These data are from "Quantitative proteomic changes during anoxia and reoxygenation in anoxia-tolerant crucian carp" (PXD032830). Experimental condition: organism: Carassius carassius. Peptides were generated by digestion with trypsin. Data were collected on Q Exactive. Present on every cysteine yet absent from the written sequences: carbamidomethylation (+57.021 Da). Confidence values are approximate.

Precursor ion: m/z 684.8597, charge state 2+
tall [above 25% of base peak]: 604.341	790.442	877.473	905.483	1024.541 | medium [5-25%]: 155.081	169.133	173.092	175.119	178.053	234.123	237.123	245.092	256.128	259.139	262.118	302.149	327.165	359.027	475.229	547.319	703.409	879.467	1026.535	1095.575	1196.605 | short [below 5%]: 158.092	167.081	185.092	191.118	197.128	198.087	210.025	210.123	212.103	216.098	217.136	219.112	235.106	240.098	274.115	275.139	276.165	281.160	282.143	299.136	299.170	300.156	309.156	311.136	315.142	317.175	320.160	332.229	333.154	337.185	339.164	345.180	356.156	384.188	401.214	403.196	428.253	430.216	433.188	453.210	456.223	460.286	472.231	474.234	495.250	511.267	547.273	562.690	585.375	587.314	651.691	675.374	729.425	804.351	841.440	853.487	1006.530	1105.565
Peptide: ATTAFSSVGSAITR [99%]
Elemental formula: C58H97N17O21; Precursor mass error: +0.3 ppm; Intensity explained: 65%; Cleavages seen: 11 of 13; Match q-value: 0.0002; Measured neutral mass: 1367.705 Da; Residues whose order the peaks leave open: A1-T2, A11-I12
What each peak is: 175.119 is y1 | 276.165 is y2 | 460.286 is y4 | 547.319 is y5 | 604.341 is y6 | 703.409 is y7 | 790.442 is y8 | 877.473 is y9 | 1024.541 is y10 | 1095.575 is y11 | 173.092 is b2 | 345.180 is b4 | 158.092 is y1-NH3 | 259.139 is y2-NH3 | 587.314 is y6-NH3 | 1006.530 is y10-H2O | 155.081 is b2-H2O | 256.128 is b3-H2O | 327.165 is b4-H2O | 474.234 is b5-H2O | 191.118 is int AF-CO | 198.087 is int GSA-H2O | 216.098 is int GSA | 219.112 is int AF | 235.106 is int FS | 302.149 is int TAF-H2O | 320.160 is int TAF